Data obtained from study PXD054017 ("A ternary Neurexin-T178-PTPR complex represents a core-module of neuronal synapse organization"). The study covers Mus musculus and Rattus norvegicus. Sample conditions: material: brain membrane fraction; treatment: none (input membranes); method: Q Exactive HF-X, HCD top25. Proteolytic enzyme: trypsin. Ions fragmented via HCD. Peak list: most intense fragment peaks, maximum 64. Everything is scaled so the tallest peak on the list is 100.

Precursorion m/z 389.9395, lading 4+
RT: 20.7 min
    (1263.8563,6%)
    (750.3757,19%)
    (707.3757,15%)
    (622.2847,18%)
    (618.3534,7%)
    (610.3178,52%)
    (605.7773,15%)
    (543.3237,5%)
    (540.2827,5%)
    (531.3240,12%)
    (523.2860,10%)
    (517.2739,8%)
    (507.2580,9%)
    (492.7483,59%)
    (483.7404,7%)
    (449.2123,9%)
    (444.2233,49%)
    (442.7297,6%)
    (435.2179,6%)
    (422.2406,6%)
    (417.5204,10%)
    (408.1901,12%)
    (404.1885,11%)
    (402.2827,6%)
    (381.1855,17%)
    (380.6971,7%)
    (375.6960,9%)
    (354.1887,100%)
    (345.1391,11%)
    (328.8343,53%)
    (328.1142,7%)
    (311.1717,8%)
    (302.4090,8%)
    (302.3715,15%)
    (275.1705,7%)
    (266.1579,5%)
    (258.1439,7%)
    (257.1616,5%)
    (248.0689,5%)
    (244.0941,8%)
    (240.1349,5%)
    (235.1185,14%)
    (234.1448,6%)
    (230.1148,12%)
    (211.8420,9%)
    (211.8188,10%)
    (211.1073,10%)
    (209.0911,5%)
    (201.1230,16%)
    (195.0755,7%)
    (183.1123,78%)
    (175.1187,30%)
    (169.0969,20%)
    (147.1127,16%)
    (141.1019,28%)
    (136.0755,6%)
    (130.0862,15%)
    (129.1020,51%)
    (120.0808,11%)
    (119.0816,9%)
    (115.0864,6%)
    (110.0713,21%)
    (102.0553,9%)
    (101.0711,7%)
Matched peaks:
y1 +K 147.1127
y2 +S 234.1448
y3 +C[Propionamide] 408.1901
y4 +V 507.2580
y5 +D 622.2847
y6 +K 750.3757
y6^2 375.6960
y7^2 +H 444.2233
y8^2 +P 492.7483
y8^3 328.8343
b7^2 404.1885
y1-18 129.1020
y1-17 130.0862
y7-18^2 435.2179
y8-18^2 483.7404
y10-17^2 605.7773
b2-18 211.1073
a1 102.0553
a2 201.1230
internal-TQD 345.1391
internal-HKD 381.1855
imm. Q 101.0711
imm. H 110.0713
Best match: EVTQDPHKDVC[Propionamide]SK 0.90
Precursor mass error: -0.7 ppm | Explained intensity: 43% | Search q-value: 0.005 | Source protein: Ankyrin-2 (Ank2, Q8C8R3) | Protein positions: 2273-2285 | Organism: Mus musculus | Residues whose order the peaks leave open: E1-D5